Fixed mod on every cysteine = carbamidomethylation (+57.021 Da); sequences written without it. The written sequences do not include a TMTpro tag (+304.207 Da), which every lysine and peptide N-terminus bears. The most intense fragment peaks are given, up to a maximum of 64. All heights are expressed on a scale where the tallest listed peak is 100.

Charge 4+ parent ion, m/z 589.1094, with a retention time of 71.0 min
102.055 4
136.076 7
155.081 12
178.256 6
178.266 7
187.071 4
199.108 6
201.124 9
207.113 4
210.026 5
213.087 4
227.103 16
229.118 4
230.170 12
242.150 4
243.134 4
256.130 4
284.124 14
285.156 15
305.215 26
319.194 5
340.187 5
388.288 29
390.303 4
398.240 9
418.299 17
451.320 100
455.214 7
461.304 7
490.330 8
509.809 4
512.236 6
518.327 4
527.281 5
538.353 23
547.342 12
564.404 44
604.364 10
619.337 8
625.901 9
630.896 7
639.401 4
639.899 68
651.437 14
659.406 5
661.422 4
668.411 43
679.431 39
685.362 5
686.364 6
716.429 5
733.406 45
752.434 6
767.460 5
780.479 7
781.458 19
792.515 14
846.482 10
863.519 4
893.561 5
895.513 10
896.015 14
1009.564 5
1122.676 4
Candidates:
* IEGELKGPELDLK (almost certain)
Modified residues: only the fixed ones
Molecular formula: C88[13C]21H184N18[15N]6O31
Theoretical neutral mass: 2352.4086 Da
Intensity explained: 71%
Neutral mass: 2352.408 Da
Stretches of unproven order: P8-E9
Peak assignments: y1 +K (451.320), y2 +L (564.404), y3 +D (679.431), y4 +L (792.515), y6 2+ +PE (509.809), b1 +I (418.299), b2 +E (547.342), b3 +G (604.364), b4 +E (733.406), b5 +L (846.482), b6 2+ +K (639.899), b7 2+ +G (668.411), b9 2+ +PE (781.458), b11 2+ +LD (895.513), y3-H2O (661.422), b6-H2O 2+ (630.896), b7-H2O 2+ (659.406), a1 (390.303), internal GP (155.081), internal EG (187.071), internal PE-CO (199.108), internal LD-CO (201.124), internal PE (227.103), internal LD (229.118), internal EL (243.134), internal GPE (284.124), internal PEL (340.187), internal PELD (455.214), internal KG (490.330), internal KGPE (716.429), E immonium (102.055), whole tag (305.215), b11 2+ iso1 (896.015)

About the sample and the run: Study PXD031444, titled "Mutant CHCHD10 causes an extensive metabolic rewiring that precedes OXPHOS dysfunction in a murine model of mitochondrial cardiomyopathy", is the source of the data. The sample analysed here came from Mus musculus. Experimental condition: material: heart. For digestion, trypsin was used. Instrument and fragmentation method: Orbitrap Fusion Lumos, HCD.